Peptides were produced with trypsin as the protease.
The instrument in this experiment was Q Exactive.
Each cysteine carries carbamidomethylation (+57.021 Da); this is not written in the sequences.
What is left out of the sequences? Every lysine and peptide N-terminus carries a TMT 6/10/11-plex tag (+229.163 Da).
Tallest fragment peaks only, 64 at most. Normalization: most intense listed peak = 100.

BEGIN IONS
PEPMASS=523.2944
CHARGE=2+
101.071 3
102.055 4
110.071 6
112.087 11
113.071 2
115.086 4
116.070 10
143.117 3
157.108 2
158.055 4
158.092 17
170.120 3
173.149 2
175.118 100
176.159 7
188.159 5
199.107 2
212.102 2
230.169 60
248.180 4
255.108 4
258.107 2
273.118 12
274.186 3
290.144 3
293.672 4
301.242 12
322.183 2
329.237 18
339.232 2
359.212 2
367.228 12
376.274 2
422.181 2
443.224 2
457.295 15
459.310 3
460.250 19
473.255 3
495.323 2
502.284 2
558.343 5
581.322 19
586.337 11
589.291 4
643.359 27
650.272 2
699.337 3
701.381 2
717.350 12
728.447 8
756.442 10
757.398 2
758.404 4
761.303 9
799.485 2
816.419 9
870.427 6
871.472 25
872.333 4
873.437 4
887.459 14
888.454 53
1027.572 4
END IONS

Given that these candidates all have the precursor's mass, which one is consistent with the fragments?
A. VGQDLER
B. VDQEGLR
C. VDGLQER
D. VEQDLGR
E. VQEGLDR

Answer E: VQEGLDR. Counting the matched b and y ions gives 4 for A, 5 for B, 4 for C, 7 for D and 11 for E.

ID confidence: secure, 99%
Assigned peaks: 175.118 [y(1)] | 290.144 [y(2)] | 460.250 [y(4)] | 589.291 [y(5)] | 717.350 [y(6)] | 329.237 [b(1)] | 457.295 [b(2)] | 586.337 [b(3)] | 643.359 [b(4)] | 756.442 [b(5)] | 871.472 [b(6)] | 157.108 [y(1)-H2O] | 158.092 [y(1)-NH3] | 273.118 [y(2)-NH3] | 443.224 [y(4)-NH3] | 699.337 [y(6)-H2O] | 301.242 [a(1)] | 558.343 [a(3)] | 728.447 [a(5)] | 258.107 [internal-QE] | 101.071 [immonium Q] | 102.055 [immonium E] | 112.087 [immonium R-NH3] | 230.169 [tag ion]